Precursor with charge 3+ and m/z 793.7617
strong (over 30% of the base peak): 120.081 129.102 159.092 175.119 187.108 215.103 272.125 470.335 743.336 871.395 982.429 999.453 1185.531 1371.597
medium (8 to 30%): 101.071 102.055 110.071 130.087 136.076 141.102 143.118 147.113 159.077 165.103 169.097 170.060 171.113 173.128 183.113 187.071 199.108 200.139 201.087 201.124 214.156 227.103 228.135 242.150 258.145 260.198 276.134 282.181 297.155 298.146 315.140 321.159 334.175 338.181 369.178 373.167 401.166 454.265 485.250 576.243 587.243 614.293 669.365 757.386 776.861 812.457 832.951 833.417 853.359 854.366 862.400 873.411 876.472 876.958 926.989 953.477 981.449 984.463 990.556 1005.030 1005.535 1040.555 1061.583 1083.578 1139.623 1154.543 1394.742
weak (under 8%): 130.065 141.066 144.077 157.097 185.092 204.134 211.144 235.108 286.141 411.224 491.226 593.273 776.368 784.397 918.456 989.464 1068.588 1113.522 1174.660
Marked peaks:
| m/z | ion |
|---|---|
| 101.07 | imm. Q |
| 110.07 | imm. H |
| 129.10 | y1-H2O |
| 130.09 | y1-NH3 |
| 136.08 | imm. Y |
| 147.11 | y1 |
| 173.13 | a2 |
| 183.11 | b2-H2O |
| 201.12 | b2 |
| 282.18 | b3-H2O |
| 669.37 | y5 |
| 832.95 | y15^2 |
| 876.47 | y16^2 |
| 918.46 | y17-NH3^2 |
| 926.99 | y17^2 |
| 990.56 | y8 |
| 1005.03 | y19^2 |
| 1005.54 | y19^2+i |
| 1040.56 | y20^2 |
| 1061.58 | y9 |
| 1174.66 | y10 |
| 1394.74 | y12 |
Possible sequences:
- ISVAGVTSGNVGYLAHAIH[+57.0215]QVTK	30%
- other	70%

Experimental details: The sample derives from Equus caballus. Recorded for this sample: material: embryo (conceptus). Proteolytic enzyme: trypsin. The spectra come from Q Exactive HF, and fragmentation was by HCD.